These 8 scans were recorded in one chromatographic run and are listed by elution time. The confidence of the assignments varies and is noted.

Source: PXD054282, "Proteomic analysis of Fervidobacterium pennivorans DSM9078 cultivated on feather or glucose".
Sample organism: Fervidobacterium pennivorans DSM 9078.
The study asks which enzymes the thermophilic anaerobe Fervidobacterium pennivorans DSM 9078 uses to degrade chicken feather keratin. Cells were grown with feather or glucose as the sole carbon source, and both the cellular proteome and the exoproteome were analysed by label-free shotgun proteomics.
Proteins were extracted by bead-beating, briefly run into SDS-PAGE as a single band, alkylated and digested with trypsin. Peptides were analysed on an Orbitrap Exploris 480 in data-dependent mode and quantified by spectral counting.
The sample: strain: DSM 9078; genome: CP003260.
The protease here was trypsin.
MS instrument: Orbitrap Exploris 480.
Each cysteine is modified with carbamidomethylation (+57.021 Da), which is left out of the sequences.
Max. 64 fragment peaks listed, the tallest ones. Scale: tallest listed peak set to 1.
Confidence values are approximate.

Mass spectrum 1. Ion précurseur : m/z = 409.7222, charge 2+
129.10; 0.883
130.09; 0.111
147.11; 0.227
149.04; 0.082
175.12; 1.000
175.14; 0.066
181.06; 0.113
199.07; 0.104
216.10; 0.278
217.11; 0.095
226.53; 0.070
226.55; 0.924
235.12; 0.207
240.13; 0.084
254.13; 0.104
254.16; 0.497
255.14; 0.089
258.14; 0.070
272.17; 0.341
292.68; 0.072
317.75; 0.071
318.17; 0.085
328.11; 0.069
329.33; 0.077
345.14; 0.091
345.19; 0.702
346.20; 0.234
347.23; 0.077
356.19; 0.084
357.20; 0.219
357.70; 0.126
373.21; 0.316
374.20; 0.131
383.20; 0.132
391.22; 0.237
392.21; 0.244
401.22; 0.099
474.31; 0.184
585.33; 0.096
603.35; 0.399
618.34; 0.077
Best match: SQEKQAK
ID confidence: 60%
Marked peaks: y1-H2O 129.10, y5 603.35, b2 216.10, y3 346.20, y1 147.11, y6-H2O(2+) 357.20, y4 474.31, y6-NH3(2+) 357.70, y1-NH3 130.09, b2-NH3 199.07, y5-H2O 585.33, b3 345.14, b3-NH3 328.11

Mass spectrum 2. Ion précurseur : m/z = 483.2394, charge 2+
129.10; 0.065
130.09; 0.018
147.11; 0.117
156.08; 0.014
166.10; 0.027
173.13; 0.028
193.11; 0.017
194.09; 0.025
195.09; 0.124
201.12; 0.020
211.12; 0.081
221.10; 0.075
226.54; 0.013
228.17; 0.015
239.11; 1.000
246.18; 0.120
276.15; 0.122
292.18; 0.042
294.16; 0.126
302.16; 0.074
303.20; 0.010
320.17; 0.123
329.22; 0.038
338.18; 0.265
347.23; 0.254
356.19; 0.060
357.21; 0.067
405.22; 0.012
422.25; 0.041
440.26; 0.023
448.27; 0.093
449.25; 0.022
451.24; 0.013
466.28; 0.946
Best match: M[+15.9949]EEKKER
ID confidence: 30%
Marked peaks: parent-CH4SO(2+) 451.24

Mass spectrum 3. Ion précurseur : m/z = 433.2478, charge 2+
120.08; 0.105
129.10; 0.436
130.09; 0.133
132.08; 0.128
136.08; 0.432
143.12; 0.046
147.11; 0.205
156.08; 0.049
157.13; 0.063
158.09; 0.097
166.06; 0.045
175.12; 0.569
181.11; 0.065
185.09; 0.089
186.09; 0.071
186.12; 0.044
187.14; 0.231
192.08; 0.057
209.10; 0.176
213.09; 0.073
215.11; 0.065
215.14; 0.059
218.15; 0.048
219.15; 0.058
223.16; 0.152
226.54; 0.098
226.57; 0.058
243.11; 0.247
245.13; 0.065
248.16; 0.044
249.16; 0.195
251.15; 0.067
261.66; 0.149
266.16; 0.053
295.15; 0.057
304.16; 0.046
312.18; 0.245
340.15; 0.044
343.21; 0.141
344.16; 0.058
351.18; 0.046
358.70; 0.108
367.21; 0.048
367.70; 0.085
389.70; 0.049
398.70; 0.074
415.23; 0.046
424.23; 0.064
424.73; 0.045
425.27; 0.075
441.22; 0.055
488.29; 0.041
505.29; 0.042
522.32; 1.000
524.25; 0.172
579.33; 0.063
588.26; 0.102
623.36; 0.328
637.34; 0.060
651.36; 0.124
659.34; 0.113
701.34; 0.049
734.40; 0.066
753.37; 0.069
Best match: TLYANRK
ID confidence: 30%
Marked peaks: y1-H2O 129.10, Imm-Y 136.08, a2 187.14, y1 147.11, y1-NH3 130.09, y5 651.36, parent-H2O(2+) 424.23, b2 215.14, parent-NH3(2+) 424.73, y4 488.29

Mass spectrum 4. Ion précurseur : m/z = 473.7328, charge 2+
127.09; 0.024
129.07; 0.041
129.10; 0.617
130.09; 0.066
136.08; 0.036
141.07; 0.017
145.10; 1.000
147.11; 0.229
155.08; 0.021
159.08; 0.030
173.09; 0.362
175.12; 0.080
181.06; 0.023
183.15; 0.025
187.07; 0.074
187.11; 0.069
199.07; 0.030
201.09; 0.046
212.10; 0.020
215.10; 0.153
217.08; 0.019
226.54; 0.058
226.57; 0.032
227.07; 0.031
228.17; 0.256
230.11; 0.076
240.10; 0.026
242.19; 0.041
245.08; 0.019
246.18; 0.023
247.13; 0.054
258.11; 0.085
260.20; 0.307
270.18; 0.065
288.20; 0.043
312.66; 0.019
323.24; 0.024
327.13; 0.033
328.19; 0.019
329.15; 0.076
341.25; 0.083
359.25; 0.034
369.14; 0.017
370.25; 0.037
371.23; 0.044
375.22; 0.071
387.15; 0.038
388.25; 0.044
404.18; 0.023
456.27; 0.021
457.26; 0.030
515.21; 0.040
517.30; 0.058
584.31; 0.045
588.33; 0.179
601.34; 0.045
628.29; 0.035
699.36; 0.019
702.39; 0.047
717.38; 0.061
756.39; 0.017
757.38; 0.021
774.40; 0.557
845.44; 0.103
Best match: EDTQNALR
ID confidence: 75%
Marked peaks: y1 175.12, y6 702.39, y5 601.34, y5-NH3 584.31, y2 288.20, y3 359.25, b2-H2O 227.07, b2 245.08, a2 217.08

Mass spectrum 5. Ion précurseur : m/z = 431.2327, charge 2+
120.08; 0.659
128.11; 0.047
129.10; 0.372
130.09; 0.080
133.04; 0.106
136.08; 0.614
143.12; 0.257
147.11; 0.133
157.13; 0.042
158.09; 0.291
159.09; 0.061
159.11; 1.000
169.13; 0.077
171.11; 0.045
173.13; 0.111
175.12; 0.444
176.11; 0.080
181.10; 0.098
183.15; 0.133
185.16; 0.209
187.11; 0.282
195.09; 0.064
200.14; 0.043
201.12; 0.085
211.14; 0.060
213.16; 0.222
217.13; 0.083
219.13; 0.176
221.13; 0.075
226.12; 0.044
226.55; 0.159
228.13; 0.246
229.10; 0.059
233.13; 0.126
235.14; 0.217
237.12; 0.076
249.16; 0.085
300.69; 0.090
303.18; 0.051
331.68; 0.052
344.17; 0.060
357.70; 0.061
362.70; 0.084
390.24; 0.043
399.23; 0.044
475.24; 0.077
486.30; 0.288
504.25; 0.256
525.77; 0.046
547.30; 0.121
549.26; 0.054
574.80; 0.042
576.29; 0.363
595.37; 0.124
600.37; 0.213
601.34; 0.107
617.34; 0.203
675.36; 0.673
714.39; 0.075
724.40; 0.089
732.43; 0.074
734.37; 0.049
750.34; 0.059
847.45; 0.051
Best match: SVVTNWR
ID confidence: 55%
Marked peaks: a2 159.11, y5 675.36, y1 175.12, y4 576.29, y1-NH3 158.09, b2 187.11, y3 475.24, Imm-W 159.09, y2-NH3 344.17

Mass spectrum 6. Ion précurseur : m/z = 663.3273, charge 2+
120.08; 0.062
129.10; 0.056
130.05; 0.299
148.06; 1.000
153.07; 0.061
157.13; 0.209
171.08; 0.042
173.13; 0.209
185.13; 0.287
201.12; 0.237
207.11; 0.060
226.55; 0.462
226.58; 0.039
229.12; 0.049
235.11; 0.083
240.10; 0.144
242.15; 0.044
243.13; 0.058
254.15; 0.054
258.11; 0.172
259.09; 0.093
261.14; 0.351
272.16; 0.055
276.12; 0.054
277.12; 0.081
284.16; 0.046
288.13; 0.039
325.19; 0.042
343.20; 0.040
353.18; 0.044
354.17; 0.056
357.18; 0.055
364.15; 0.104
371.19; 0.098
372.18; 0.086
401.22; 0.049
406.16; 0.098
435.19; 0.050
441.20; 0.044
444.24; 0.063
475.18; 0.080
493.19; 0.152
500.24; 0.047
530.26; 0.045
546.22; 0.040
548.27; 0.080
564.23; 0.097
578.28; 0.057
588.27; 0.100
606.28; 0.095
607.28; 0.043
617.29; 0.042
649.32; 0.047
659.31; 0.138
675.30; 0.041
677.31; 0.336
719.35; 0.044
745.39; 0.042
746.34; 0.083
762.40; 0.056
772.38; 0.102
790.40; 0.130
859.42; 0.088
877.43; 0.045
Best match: no confident match

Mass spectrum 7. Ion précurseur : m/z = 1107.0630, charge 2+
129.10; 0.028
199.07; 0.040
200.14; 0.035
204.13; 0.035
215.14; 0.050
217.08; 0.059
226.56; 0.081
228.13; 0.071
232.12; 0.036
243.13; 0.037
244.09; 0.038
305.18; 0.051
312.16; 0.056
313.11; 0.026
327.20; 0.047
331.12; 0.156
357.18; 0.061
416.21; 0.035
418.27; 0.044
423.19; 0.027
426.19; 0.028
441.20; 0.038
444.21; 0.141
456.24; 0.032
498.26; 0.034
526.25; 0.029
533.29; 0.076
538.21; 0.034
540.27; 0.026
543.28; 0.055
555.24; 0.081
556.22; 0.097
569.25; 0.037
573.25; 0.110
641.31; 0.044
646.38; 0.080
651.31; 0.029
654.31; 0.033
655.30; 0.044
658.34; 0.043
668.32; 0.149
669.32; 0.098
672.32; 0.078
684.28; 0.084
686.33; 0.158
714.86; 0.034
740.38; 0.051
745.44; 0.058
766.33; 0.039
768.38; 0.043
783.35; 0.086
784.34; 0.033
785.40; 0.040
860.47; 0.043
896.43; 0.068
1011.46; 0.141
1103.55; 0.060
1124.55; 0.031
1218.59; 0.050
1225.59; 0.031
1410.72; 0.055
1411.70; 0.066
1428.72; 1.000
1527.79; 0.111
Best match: EISENLVPLDNEDVIDLTGK
ID confidence: 99%
PTMs: none
Marked peaks: y13 1428.72, b6 686.33, internal-SEN 331.12, b6-H2O 668.32, internal-ISEN 444.21, y14 1527.79, b5 573.25, b5-NH3 556.22, internal-PLDNED 684.28, b5-H2O 555.24, y6 646.38, y5 533.29, internal-NL 228.13, y13-NH3 1411.70, internal-ENL 357.18, y10 1103.55, internal-SE 217.08, y7 745.44, b3-H2O 312.16, y13-H2O 1410.72, y10-H2O(2+) 543.28, y3 305.18, a2 215.14, y11 1218.59, internal-NLV 327.20, y4 418.27, y8 860.47, a6 658.34, b7-NH3 768.38, internal-SE-H2O 199.07, b7 785.40, internal-EN 244.09, b4-H2O 441.20, b2 243.13, internal-NL-CO 200.14, y2 204.13, y13(2+) 714.86, internal-ENLV 456.24, y1-H2O 129.10, internal-SEN-H2O 313.11

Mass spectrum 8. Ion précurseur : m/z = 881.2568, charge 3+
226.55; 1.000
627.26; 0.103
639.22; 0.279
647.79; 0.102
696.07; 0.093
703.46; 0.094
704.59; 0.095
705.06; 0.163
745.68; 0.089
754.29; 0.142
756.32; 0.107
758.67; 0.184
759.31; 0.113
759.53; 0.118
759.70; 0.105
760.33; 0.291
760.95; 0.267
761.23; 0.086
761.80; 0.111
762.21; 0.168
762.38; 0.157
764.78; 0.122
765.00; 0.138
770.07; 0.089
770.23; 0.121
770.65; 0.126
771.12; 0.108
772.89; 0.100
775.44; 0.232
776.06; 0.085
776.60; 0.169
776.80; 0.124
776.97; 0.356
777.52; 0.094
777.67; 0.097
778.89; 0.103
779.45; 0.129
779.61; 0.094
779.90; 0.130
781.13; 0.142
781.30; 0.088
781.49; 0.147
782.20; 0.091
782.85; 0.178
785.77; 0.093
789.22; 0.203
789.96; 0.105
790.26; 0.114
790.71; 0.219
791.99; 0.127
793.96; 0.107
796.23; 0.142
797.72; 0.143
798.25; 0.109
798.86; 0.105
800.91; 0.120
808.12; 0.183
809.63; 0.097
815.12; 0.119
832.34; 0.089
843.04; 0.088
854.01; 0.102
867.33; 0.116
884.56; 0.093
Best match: unassigned